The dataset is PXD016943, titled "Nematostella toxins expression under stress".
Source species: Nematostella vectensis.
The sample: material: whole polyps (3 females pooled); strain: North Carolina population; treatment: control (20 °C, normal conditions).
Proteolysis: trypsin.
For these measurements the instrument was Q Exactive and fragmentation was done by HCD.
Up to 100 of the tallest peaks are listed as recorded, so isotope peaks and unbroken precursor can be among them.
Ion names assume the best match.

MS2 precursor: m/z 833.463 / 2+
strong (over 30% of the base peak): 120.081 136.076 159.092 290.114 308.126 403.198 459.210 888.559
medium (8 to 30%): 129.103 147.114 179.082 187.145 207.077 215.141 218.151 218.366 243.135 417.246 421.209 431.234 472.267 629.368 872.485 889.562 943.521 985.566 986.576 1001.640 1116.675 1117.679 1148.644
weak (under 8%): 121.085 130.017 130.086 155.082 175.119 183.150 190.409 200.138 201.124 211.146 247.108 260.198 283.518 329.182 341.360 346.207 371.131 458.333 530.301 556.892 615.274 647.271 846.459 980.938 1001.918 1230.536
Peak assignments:
mz,ion
147.114,y(1)+ +K
260.198,y(2)+ +I
458.333,y(4)+ +VV
888.559,y(8)+
1001.640,y(9)+ +I
1116.675,y(10)+ +D
207.077,b(1)+ +[+43.0058]-Y
308.126,b(2)+ +T
421.209,b(3)+ +L
129.103,y(1)-H2O+
130.086,y(1)-NH3+
290.114,b(2)-H2O+
403.198,b(3)-H2O+
647.271,b(5)-H2O+
179.082,a(1)+
183.150,int IP-CO
187.145,int TL-CO
211.146,int IP
215.141,int TL
243.135,int LE
431.234,int IPYG
459.210,int TLED
530.301,int PYGLV
629.368,int PYGLVV
136.076,immonium Y
889.562,y(8)+ M+1
1117.679,y(10)+ M+1
Leading candidate: [+43.0058]-YTLEDIPYGLVVIK
ID confidence: fairly confident, 85%
PTMs: carbamylation on the N-terminus
Calculated mass: 1664.9025 Da
Matched intensity: 60%
Bond coverage: 9 of 13